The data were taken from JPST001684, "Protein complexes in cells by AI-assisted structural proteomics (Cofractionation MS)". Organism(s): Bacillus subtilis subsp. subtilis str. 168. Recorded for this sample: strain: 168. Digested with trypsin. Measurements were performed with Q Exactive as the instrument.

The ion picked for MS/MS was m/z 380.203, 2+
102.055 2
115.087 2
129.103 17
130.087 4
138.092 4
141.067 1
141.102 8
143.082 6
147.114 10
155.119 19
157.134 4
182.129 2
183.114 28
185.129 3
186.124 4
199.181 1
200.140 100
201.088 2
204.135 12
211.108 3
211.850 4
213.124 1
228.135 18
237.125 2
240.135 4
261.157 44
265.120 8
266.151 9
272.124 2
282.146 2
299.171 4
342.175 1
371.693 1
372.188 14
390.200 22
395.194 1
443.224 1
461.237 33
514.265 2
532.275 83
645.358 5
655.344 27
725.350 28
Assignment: NLAAEGGK [very strong]
Calculated monoisotopic mass: 758.3923 Da
Backbone bonds with an ion: 7 of 7
Neutral mass: 758.391 Da
Stretches of unproven order: none
Fragment matches: 102.055 is imm E, 115.087 is int AA-CO, 129.103 is y(1)-H2O, 130.087 is y(1)-NH3, 143.082 is int AA, 147.114 is y(1), 157.134 is int LA-CO, 185.129 is int LA, 186.124 is y(2)-H2O, 200.140 is a(2), 201.088 is int AE, 204.135 is y(2), 211.108 is b(2)-NH3, 228.135 is b(2), 261.157 is y(3), 272.124 is int AAE, 282.146 is b(3)-NH3, 299.171 is b(3), 371.693 is precursor-NH3^2+, 372.188 is y(4)-H2O, 390.200 is y(4), 443.224 is y(5)-H2O, 461.237 is y(5), 514.265 is y(6)-H2O, 532.275 is y(6), 645.358 is y(7)